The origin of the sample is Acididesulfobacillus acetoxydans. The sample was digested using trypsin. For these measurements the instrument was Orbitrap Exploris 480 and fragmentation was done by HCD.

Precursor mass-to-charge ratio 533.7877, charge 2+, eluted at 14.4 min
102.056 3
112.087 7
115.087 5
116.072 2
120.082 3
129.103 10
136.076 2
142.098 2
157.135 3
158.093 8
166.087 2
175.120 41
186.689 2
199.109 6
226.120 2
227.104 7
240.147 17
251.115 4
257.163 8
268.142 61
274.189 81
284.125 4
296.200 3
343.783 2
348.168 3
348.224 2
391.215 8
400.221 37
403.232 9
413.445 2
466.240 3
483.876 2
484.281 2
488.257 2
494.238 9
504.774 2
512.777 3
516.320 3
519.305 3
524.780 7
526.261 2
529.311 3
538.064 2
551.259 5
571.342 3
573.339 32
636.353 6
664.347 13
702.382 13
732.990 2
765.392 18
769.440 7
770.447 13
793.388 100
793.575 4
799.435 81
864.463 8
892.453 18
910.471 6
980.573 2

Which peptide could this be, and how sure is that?
(-17.03)-QRPEGLEVR
Assignment confidence: near certain, 99%

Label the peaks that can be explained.
175.120: y1 +R; 274.189: y2 +V; 403.232: y3 +E; 516.320: y4 +L; 573.339: y5 +G; 702.382: y6 +E; 799.435: y7 +P; 400.221: y7^2; 268.142: b2 +(-17.03)-QR; 494.238: b4 +PE; 551.259: b5 +G; 664.347: b6 +L; 793.388: b7 +E; 892.453: b8 +V; 158.093: y1-NH3; 257.163: y2-NH3; 391.215: y7-H2O^2; 251.115: b2-NH3; 348.168: b3-NH3; 240.147: a2; 466.240: a4; 636.353: a6; 765.392: a7; 864.463: a8; 524.780: parent-H2O^2; 199.109: PE-CO internal; 227.104: PE internal; 284.125: PEG internal; 102.056: E immonium; 112.087: R-NH3 immonium